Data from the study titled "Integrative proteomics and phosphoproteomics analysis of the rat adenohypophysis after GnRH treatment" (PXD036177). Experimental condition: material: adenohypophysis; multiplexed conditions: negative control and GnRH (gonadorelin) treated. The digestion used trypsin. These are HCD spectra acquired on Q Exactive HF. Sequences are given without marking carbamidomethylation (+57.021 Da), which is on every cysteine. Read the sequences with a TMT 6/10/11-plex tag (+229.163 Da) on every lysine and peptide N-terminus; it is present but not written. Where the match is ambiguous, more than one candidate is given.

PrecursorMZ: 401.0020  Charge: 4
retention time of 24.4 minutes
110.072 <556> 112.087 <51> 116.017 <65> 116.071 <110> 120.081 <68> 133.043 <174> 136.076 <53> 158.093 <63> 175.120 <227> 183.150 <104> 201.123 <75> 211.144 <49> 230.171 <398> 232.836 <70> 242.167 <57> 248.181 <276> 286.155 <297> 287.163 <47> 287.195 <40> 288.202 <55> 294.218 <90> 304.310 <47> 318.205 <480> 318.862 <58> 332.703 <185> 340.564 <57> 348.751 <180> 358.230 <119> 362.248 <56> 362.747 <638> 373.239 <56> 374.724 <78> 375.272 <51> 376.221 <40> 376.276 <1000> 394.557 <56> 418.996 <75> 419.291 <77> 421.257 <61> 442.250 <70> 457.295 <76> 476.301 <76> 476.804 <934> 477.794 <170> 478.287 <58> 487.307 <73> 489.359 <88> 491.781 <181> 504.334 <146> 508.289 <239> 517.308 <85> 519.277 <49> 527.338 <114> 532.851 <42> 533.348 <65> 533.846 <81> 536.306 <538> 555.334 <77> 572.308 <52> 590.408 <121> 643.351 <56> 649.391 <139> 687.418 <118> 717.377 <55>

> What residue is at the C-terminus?
Lysine [K].

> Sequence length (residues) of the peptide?
Number of residues: 7.

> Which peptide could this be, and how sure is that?
KHIDLCK (prob. 99%)

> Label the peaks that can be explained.
376.276 [y1]; 536.306 [y2]; 649.391 [y3]; 294.218 [b1^2+]; 362.747 [b2^2+]; 242.167 [b2^3+]; 419.291 [b3^2+]; 476.804 [b4^2+]; 318.205 [b4^3+]; 533.348 [b5^2+]; 519.277 [y2-NH3]; 110.072 [imm(H)]; 133.043 [imm(C(cam))]; 230.171 [cleaved tag]; 533.846 [b5^2+ M+1]

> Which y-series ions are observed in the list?
y1, y2 and y3.

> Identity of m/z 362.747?
m/z: 362.747 | Ion: b2^2+ | Description: the first 2 residues (KH), charge 2+

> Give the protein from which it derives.
Trafficking protein particle complex subunit 11 (Trappc11, D3ZHI8), residues 297 to 303.